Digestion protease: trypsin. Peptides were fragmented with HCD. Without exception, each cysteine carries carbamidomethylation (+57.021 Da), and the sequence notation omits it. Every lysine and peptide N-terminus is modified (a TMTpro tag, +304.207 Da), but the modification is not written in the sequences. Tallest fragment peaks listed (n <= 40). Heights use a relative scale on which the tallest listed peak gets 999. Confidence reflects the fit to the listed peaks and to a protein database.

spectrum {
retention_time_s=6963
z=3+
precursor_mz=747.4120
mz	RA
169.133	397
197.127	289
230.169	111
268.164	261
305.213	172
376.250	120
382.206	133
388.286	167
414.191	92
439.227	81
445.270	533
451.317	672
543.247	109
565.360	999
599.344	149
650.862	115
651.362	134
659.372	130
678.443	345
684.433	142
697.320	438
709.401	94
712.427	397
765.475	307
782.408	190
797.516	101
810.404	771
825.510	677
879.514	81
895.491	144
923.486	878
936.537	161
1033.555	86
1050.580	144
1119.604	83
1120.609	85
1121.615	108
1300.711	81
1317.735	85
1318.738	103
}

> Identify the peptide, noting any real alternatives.
  AS[+79.9663]PGLLPVANGNSLNK [firm]

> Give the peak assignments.
169.133 (int(PV-CO)) | 197.127 (int(PV)) | 268.164 (int(PGL)) | 305.213 (whole tag) | 376.250 (b(1)) | 382.206 (int(PVAN)) | 439.227 (int(PVANG)) | 445.270 (b(2)-H3PO4) | 451.317 (y(1)) | 543.247 (b(2)) | 565.360 (y(2)) | 599.344 (b(4)-H3PO4) | 650.862 (y(10)-NH3(2+)) | 651.362 (y(10)-NH3(2+) M+1) | 659.372 (y(10)(2+)) | 678.443 (y(3)) | 697.320 (b(4)) | 712.427 (b(5)-H3PO4) | 765.475 (y(4)) | 782.408 (a(5)) | 810.404 (b(5)) | 825.510 (b(6)-H3PO4) | 879.514 (y(5)) | 895.491 (a(6)) | 923.486 (b(6)) | 936.537 (y(6)) | 1033.555 (y(7)-NH3) | 1050.580 (y(7)) | 1119.604 (b(8)) | 1120.609 (precursor(2+)) | 1121.615 (y(8)) | 1300.711 (y(10)-NH3) | 1317.735 (y(10)) | 1318.738 (y(10) M+1)

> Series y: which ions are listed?
y1, y2, y3, y4, y5, y6, y7, y8 and y10.

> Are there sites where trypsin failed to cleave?
The peptide contains none.

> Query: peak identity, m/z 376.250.
m/z 376.250 corresponds to b(1), i.e. the first residue (A), charge 1+.